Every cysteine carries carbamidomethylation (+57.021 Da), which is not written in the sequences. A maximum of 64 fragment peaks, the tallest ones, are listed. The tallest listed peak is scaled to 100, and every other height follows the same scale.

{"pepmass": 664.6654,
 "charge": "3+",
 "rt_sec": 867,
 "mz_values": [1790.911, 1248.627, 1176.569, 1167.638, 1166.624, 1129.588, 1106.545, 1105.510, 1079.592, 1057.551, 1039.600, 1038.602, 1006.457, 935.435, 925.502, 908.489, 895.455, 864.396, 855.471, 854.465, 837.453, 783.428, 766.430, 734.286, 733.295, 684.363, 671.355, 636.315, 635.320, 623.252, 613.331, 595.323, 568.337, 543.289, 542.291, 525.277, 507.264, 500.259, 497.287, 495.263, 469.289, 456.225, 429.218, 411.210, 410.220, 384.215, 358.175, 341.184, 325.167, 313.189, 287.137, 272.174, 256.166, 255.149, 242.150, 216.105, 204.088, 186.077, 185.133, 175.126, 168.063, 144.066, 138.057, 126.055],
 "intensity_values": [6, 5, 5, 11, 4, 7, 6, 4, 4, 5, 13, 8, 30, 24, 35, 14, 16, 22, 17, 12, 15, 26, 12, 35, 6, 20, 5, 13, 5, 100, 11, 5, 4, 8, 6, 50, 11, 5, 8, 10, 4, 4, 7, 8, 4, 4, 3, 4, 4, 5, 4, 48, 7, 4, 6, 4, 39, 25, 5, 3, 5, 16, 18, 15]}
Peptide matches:
* M[Oxidation]LPALPS[Phospho]RVKEELCPR (strong)
Mass error: +0.5 ppm
Intensity explained: 11%
Bonds covered: 5 of 15
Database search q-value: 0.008
Residues the ladder does not order: M1-P3, P6-K10, E11-C14, P15-R16
Annotated peaks: y2+ 272.17, b3+ 358.18, b4+ 429.22, b5+ 542.29, b10++ 595.32, y2-NH3+ 255.15, y8-NH3++ 507.26, b4-H2O+ 411.21

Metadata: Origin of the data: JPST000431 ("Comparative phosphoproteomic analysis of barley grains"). Recorded for this sample: organism: Hordeum vulgare; material: seed embryo; extract: phosphopeptide enrichment (HAMMOC). Digestion was done with trypsin. Which instrument? TripleTOF 5600.